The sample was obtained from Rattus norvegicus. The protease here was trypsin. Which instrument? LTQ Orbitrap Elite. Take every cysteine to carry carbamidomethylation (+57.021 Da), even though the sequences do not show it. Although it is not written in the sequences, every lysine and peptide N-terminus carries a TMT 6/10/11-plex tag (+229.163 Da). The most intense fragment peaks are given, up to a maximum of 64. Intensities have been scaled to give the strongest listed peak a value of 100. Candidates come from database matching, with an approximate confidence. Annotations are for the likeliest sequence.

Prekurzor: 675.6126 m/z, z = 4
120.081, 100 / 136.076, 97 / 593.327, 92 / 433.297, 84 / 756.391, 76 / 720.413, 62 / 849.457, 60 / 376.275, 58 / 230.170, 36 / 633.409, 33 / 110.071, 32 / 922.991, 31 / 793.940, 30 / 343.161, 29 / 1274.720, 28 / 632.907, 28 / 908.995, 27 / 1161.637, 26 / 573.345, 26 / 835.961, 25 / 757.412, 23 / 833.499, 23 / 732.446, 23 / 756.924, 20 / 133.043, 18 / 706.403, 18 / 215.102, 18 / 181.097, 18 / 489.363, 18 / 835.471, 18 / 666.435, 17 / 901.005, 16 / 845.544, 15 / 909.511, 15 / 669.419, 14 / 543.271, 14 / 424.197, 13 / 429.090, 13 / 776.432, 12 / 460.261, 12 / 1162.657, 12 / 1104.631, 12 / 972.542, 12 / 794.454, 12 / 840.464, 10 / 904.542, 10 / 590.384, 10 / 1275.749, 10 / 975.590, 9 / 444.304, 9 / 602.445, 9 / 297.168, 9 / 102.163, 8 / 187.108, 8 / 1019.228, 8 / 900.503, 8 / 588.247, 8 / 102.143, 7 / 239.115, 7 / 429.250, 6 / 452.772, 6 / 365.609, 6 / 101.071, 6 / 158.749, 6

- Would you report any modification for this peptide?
  The answer is no.

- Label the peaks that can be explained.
  376.275 y1 +K, 433.297 y2 +G, 593.327 y3 +C, 297.168 y3++, 756.391 y4 +Y, 460.261 b2 +TE, 573.345 b3 +L, 720.413 b4 +F, 833.499 b5 +I, 904.542 b6 +A, 1161.637 b9 +AEG, 1274.720 b10 +I, 756.924 b12++ +HT, 849.457 b14++ +GQ, 922.991 b15++ +F, 776.432 b13-H2O++, 239.115 internal HT, 424.197 internal HTGQ, 101.071 Q immonium, 110.071 H immonium, 120.081 F immonium, 133.043 C(cam) immonium, 136.076 Y immonium, 230.170 tag ion

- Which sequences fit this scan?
  TELFIAAEGIHTGQFVYCGK
Assignment confidence: very high, 99%
Competing matches: -